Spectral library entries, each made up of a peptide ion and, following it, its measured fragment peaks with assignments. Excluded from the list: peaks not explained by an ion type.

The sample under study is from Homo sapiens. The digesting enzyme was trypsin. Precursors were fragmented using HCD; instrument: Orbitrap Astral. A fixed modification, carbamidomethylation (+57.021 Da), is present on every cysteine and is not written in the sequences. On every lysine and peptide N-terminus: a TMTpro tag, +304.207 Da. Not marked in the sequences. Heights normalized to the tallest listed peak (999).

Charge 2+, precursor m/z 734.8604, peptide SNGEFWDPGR
- 112.086[23] <imm R-NH3>
- 120.081[14] <imm F>
- 155.081[14] <PG internal>
- 157.109[12] <y1-H2O>
- 158.092[15] <y1-NH3>
- 159.091[33] <imm W>
- 175.118[195] <y1>
- 215.113[13] <y2-NH3>
- 232.139[17] <y2>
- 305.213[22] <tag ion>
- 311.182[28] <y3-H2O>
- 312.165[90] <y3-NH3>
- 329.192[999] <y3>
- 392.249[15] <b1>
- 427.195[16] <y4-NH3>
- 506.289[17] <b2>
- 563.310[17] <b3>
- 630.296[14] <y5>
- 664.355[11] <a4>
- 692.353[73] <b4>
- 777.366[12] <y6>
- 839.419[68] <b5>
- 1025.494[30] <b6>
- 1077.476[14] <y9>
- 1122.513[11] <b7-H2O>
- 1140.527[105] <b7>
Confidence: very strong

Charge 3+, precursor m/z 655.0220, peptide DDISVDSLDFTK
- 120.080[544] <imm F>
- 159.113[184] <SV-CO internal>
- 187.107[164] <SV internal>
- 203.066[189] <DS internal>
- 302.133[215] <SVD internal>
- 305.214[228] <tag ion>
- 398.729[158] <y4-H2O^2>
- 420.246[80] <b1>
- 451.319[999] <y1>
- 535.267[714] <b2>
- 552.365[733] <y2>
- 620.357[92] <a3>
- 648.352[765] <b3>
- 649.013[101] <parent-H2O^3>
- 699.436[330] <y3>
- 717.373[871] <b4-H2O>
- 735.383[594] <b4>
- 814.465[451] <y4>
- 816.441[176] <b5-H2O>
- 834.450[141] <b5>
- 949.476[326] <b6>
- 1018.501[463] <b7-H2O>
- 1036.506[133] <b7>
Confidence: very strong

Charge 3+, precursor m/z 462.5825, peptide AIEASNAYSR
- 112.088[74] <imm R-NH3>
- 136.076[181] <imm Y>
- 158.092[288] <y1-NH3>
- 175.119[353] <y1>
- 186.088[61] <NA internal>
- 202.083[87] <SN internal>
- 243.135[37] <IE internal>
- 245.124[164] <y2-NH3>
- 262.150[273] <y2>
- 305.213[237] <tag ion>
- 348.261[160] <a1>
- 376.252[999] <b1>
- 408.186[99] <y3-NH3>
- 425.213[588] <y3>
- 478.239[46] <y4-H2O>
- 489.334[923] <b2>
- 496.249[422] <y4>
- 590.386[157] <a3>
- 593.265[120] <y5-NH3>
- 610.297[322] <y5>
- 618.379[819] <b3>
- 661.423[159] <a4>
- 671.406[59] <b4-H2O>
- 680.298[320] <y6-NH3>
- 689.418[183] <b4>
- 697.326[410] <y6>
- 751.338[40] <y7-NH3>
- 758.431[100] <b5-H2O>
- 768.366[334] <y7>
- 776.446[45] <b5>
- 879.395[40] <y8-H2O>
- 880.383[36] <y8-NH3>
- 897.415[106] <y8>
Confidence: very strong

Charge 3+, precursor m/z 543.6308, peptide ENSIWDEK
- 159.091[999] <imm W>
- 305.214[138] <tag ion>
- 432.724[86] <y4-NH3^2>
- 434.254[270] <b1>
- 451.320[888] <y1>
- 532.291[63] <y6-H2O^2>
- 548.300[419] <b2>
- 580.363[474] <y2>
- 607.341[128] <a3>
- 617.322[303] <b3-H2O>
- 635.332[981] <b3>
- 695.388[227] <y3>
- 720.425[211] <a4>
- 748.411[472] <b4>
- 863.450[61] <y4-H2O>
- 881.468[140] <y4>
Confidence: very strong

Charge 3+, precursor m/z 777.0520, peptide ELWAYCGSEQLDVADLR
- 136.075[682] <imm Y>
- 158.092[132] <y1-NH3>
- 159.091[249] <imm W>
- 175.119[303] <y1>
- 229.118[76] <LD internal>
- 258.109[94] <EQ internal>
- 288.202[999] <y2>
- 305.213[127] <tag ion>
- 327.129[79] <SEQ-H2O internal>
- 345.140[90] <SEQ internal>
- 357.177[98] <QLD internal>
- 401.164[116] <DVAD internal>
- 403.229[86] <y3>
- 406.267[110] <a1>
- 434.257[503] <b1>
- 474.265[188] <y4>
- 547.344[272] <b2>
- 573.336[373] <y5>
- 688.358[303] <y6>
- 705.427[211] <a3>
- 733.417[507] <b3>
- 801.452[248] <y7>
- 804.454[868] <b4>
- 911.500[122] <y8-H2O>
- 912.472[155] <y8-NH3>
- 929.500[288] <y8>
- 939.523[156] <a5>
- 967.518[288] <b5>
- 1202.598[203] <y11>
Confidence: very strong